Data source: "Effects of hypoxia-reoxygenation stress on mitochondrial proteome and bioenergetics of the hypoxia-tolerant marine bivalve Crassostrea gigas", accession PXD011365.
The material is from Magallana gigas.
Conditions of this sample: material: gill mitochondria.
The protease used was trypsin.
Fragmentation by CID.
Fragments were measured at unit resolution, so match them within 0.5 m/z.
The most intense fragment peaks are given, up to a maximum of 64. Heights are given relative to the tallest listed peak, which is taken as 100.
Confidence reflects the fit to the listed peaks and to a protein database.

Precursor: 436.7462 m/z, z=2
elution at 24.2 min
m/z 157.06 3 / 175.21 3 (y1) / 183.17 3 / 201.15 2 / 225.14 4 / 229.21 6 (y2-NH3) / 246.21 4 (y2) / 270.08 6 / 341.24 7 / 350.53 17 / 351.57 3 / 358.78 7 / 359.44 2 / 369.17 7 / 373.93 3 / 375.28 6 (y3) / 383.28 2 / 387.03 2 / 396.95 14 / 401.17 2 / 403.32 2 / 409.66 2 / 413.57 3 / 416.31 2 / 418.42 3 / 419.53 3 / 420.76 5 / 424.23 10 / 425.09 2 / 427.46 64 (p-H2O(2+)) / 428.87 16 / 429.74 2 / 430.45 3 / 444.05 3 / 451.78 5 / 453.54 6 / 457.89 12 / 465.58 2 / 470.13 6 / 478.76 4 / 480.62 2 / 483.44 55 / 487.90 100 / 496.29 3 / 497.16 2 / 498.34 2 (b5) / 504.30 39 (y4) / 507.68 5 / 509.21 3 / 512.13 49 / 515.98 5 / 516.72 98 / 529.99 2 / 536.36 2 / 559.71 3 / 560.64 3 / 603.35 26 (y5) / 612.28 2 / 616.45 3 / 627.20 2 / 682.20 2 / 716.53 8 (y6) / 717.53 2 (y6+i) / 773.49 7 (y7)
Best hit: VGLVEEAR (confidence 0.99)
Modified residues: none
Formula: C37H65N11O13
Monoisotopic mass: 871.4763 Da
Intensity explained: 25%
Measured neutral mass: 871.478 Da
Stretches of unproven order: none